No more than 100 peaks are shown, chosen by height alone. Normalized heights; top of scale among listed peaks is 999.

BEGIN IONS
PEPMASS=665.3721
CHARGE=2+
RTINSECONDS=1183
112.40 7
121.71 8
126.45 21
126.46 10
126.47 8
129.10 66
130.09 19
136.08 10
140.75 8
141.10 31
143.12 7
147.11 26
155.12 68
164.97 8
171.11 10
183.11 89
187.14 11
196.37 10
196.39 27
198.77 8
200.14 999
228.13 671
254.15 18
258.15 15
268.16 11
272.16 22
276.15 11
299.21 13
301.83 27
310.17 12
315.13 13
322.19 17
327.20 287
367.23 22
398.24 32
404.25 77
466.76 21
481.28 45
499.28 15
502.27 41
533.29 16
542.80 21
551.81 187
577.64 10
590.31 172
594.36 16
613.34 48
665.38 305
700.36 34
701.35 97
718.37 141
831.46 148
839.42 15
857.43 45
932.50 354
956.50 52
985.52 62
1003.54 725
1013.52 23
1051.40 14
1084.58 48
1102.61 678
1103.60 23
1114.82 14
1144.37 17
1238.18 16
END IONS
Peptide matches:
1. NIVATIQGEKEK (0.99)
Calculated mass: 1328.7300 Da; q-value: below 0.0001; Species: Sordaria macrospora; Observed mass: 1328.730 Da
Labelled peaks: 200.14 a2, 1003.54 y9, 1102.61 y10, 228.13 b2, 932.50 y8, 327.20 b3, 551.81 y10^2+, 590.31 y5, 831.46 y7, 718.37 y6, 701.35 y6-NH3, 404.25 y3, 129.10 y1-H2O, 985.52 y9-H2O, 481.28 b5-H2O, 502.27 y9^2+, 700.36 y6-H2O, 398.24 b4, 147.11 y1, 272.16 int. VAT, 466.76 y8^2+, 542.80 y10-H2O^2+, 130.09 y1-NH3, 254.15 int. VAT-H2O, 594.36 b6-H2O, 533.29 y4, 499.28 b5, 258.15 y2-H2O, 299.21 a3, 315.13 int. QGE, 310.17 b3-NH3, 276.15 y2, 171.11 int. VA, 143.12 int. VA-CO

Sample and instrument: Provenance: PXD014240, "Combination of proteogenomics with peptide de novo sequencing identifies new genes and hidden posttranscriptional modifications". Source organism: Sordaria macrospora. Sample conditions: strain: R19027 (wild type); genotype: wild type; genome: PRJNA391581; material: mycelium; time: 7 days; medium: BMM liquid medium; method: trypsin digestion, pH 8. Digestion was done with trypsin.